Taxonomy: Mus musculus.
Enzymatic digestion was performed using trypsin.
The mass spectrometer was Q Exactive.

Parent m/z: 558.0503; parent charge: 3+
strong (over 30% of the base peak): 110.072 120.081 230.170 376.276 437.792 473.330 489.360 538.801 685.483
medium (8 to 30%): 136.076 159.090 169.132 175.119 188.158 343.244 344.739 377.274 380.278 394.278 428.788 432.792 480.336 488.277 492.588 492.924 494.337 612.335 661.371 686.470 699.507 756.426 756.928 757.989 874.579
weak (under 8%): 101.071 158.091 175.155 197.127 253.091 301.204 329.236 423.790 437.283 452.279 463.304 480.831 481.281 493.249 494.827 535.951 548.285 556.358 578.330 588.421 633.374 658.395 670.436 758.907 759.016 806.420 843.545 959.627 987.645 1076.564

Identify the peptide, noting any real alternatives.
[TMT6plex]-K[TMT6plex]TVSIPVLK[TMT6plex] [very strong]

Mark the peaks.
376.276 [y1+] | 489.360 [y2+] | 588.421 [y3+] | 685.483 [y4+] | 343.244 [y4++] | 344.739 [b2++] | 394.278 [b3++] | 874.579 [b4+] | 437.792 [b4++] | 494.337 [b5++] | 428.788 [b4-H2O++] | 230.170 [tag ion]

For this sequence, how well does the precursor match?
The mass error is +1.4 ppm, as the calculated m/z is 558.0495.